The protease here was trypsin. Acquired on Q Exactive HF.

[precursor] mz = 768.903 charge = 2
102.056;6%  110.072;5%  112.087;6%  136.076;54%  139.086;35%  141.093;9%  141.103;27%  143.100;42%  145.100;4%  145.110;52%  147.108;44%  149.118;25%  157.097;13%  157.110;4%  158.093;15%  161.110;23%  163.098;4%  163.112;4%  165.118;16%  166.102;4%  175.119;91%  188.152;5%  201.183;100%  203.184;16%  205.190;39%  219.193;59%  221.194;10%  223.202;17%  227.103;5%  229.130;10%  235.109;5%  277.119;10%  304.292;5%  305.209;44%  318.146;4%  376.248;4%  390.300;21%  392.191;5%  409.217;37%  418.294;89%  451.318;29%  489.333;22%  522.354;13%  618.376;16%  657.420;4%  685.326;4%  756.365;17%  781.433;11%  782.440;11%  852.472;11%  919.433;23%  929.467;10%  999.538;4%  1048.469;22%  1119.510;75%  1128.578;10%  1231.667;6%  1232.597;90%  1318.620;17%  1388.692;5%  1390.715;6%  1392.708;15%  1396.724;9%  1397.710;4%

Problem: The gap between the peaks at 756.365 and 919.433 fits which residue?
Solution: Measured gap 163.068 versus residue mass 163.063: a match to tyrosine (Y).

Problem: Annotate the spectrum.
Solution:
ion	m/z
y1 +R	175.119
y3 +YA	409.217
y5 +FE	685.326
y6 +A	756.365
y7 +Y	919.433
y8 +E	1048.469
y9 +A	1119.510
b1 +[+304.2054]-I	418.294
b2 +A	489.333
b3 +E	618.376
b4 +Y	781.433
b5 +A	852.472
b6 +F	999.538
b7 +E	1128.578
y1-NH3	158.093
y2-NH3	229.130
y3-NH3	392.191
a1	390.300
imm E	102.056
imm R-NH3	112.087
imm Y	136.076
whole tag	305.209

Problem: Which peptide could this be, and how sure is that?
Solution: {"[+304.2054]-IAEYAFEYAR": "firm"}

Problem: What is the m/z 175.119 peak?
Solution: m/z 175.119 is y1: the last residue (R), charge 1+.

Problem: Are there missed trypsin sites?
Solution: No missed sites.

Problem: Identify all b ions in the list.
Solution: b1, b2, b3, b4, b5, b6 and b7.

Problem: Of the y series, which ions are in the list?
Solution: y1, y3, y5, y6, y7, y8 and y9.